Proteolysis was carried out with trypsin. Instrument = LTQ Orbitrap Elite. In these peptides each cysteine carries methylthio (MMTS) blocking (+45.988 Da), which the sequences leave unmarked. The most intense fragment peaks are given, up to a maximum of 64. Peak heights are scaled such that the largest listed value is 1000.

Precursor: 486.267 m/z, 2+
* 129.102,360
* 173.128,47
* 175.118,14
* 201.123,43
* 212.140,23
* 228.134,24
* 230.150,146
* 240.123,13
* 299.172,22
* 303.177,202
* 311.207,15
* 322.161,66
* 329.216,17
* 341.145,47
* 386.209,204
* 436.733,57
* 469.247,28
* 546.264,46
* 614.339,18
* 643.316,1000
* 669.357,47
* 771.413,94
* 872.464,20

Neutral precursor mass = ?
That works out to 970.519 Da: (m/z − 1.00728) × 2.

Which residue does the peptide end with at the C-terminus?
R, that is, arginine.

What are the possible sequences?
VTKPGADQR
Match confidence: confident

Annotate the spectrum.
173.13 -> a2 | 175.12 -> y1 | 201.12 -> b2 | 212.14 -> TK-H2O internal | 230.15 -> TK internal | 303.18 -> y2 | 311.21 -> b3-H2O | 322.16 -> y6(2+) | 329.22 -> b3 | 341.15 -> PGAD internal | 386.21 -> y7(2+) | 436.73 -> y8(2+) | 546.26 -> y5 | 643.32 -> y6 | 669.36 -> b7 | 771.41 -> y7 | 872.46 -> y8

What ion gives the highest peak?
mz=643.316; ion=y6; description=the last 6 residues (PGADQR), charge 1+

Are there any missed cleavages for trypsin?
No missed sites.

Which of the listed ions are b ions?
b2, b3 and b7.